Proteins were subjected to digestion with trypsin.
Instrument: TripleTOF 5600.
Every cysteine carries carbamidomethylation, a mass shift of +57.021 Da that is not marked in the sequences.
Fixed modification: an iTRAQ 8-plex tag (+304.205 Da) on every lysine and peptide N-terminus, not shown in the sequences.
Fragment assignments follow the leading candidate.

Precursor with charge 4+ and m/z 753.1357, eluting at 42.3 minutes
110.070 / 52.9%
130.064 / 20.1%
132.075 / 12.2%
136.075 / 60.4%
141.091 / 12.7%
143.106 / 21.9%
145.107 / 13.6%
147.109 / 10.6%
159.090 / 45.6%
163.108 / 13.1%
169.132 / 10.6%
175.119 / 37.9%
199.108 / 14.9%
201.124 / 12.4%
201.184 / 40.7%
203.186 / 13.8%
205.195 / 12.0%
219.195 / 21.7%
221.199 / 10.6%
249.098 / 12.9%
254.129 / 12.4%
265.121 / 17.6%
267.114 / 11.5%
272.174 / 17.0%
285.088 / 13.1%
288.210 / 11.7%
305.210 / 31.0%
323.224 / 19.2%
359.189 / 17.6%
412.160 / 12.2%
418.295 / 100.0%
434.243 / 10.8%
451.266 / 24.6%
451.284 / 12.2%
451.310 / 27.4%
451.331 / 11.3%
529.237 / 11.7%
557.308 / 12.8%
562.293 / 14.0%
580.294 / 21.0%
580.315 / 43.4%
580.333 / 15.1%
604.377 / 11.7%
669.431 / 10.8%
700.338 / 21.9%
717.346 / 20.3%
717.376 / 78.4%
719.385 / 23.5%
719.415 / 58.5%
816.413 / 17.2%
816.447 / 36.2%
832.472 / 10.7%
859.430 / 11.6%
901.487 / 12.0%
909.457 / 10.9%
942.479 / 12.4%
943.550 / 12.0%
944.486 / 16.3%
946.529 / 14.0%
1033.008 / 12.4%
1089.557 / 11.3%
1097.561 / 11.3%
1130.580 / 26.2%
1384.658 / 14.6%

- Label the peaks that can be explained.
  110.070 (imm(H)), 136.075 (imm(Y)), 159.090 (imm(W)), 175.119 (y1), 265.121 (internal-TY), 359.189 (y5 2+), 418.295 (b1), 434.243 (y3-NH3), 451.266 (y3), 529.237 (internal-WDLN), 562.293 (y4-H2O), 580.315 (y4), 604.377 (b2), 700.338 (y5-NH3), 717.376 (y5), 719.415 (b3), 816.447 (y6), 832.472 (b4), 944.486 (y7), 946.529 (b5), 1089.557 (y8-H2O), 1097.561 (b15 2+)

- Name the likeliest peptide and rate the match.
  IWDLNMENRPVETYQVHEYLR (0.99)

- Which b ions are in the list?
  b1, b2, b3, b4, b5 and b15.

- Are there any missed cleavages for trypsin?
  None were missed.

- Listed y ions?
  y1, y3, y4, y5, y6 and y7.

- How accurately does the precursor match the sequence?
  Error in ppm: +0.5 (calculated m/z 753.1353).